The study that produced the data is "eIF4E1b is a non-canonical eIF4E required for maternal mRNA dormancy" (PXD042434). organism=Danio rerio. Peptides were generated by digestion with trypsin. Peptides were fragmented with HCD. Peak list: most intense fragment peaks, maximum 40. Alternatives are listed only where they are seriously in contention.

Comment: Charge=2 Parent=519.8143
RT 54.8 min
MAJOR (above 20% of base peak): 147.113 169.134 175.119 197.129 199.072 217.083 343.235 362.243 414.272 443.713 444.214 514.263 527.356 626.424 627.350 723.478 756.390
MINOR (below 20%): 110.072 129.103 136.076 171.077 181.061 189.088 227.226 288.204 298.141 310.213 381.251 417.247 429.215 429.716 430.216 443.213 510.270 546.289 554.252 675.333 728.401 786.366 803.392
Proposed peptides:
#1 ESVPVLAPVK, confident, 99%
PTMs: none
Chemical formula: C48H83N11O14
Calculated mass: 1037.6121 Da
Error: +1.9 ppm
Cleavages seen: 7 of 9
Protein: FILIA-N KH-like domain-containing protein (si:ch73-366l1.5, A0A286YA42)
Protein's organism: Danio rerio
Measured neutral mass: 1037.614 Da
Residues the ladder does not order: E1-S2, P8-V9
Explained peaks: 129.103 y1-H2O; 147.113 y1; 169.134 VP-CO internal; 189.088 a2; 197.129 VP internal; 199.072 b2-H2O; 217.083 b2; 298.141 b3-H2O; 310.213 PVL internal; 343.235 y3; 362.243 y7++; 381.251 PVLA internal; 414.272 y4; 527.356 y5; 626.424 y6; 723.478 y7